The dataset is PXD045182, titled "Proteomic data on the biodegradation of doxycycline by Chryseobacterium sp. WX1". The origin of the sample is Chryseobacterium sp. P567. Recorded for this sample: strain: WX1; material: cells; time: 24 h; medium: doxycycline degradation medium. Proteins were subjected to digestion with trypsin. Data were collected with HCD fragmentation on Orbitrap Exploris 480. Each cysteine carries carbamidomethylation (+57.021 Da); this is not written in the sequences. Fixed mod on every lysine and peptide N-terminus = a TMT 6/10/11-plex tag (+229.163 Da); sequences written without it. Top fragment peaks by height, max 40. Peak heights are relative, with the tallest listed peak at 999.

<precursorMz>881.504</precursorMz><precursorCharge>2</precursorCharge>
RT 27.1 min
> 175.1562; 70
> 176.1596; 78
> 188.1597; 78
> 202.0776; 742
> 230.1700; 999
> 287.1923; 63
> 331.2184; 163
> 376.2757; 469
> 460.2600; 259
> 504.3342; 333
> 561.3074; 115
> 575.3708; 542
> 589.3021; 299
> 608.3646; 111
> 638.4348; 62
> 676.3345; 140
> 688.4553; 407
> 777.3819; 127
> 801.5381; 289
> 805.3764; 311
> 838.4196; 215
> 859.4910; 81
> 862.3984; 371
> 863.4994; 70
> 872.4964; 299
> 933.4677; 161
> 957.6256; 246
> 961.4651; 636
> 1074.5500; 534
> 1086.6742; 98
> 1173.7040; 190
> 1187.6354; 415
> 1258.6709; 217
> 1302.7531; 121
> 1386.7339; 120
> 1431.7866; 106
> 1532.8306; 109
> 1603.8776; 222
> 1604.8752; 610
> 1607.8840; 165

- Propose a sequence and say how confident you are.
  TEESEGVIIAQK (firm, 99%)

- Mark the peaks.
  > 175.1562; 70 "unknown"
> 176.1596; 78 "unknown"
> 188.1597; 78 "unknown"
> 202.0776; 742 "unknown"
> 230.1700; 999 "tag ion"
> 287.1923; 63 "unknown"
> 331.2184; 163 "b1"
> 376.2757; 469 "y1"
> 460.2600; 259 "b2"
> 504.3342; 333 "y2"
> 561.3074; 115 "a3"
> 575.3708; 542 "y3"
> 589.3021; 299 "b3"
> 608.3646; 111 "unknown"
> 638.4348; 62 "unknown"
> 676.3345; 140 "b4"
> 688.4553; 407 "y4"
> 777.3819; 127 "a5"
> 801.5381; 289 "y5"
> 805.3764; 311 "b5"
> 838.4196; 215 "unknown"
> 859.4910; 81 "unknown"
> 862.3984; 371 "b6"
> 863.4994; 70 "unknown"
> 872.4964; 299 "precursor-H2O^2+"
> 933.4677; 161 "a7"
> 957.6256; 246 "y7"
> 961.4651; 636 "b7"
> 1074.5500; 534 "b8"
> 1086.6742; 98 "y8"
> 1173.7040; 190 "y9"
> 1187.6354; 415 "b9"
> 1258.6709; 217 "b10"
> 1302.7531; 121 "y10"
> 1386.7339; 120 "b11"
> 1431.7866; 106 "y11"
> 1532.8306; 109 "unknown"
> 1603.8776; 222 "unknown"
> 1604.8752; 610 "unknown"
> 1607.8840; 165 "unknown"

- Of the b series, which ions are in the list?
  b1, b2, b3, b4, b5, b6, b7, b8, b9, b10 and b11.

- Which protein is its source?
  LPS-assembly protein LptD (EG352_16995, A0AAD0YXZ2, Chryseobacterium indologenes), residues 147 to 158 (other genes whose proteins hold it: 1).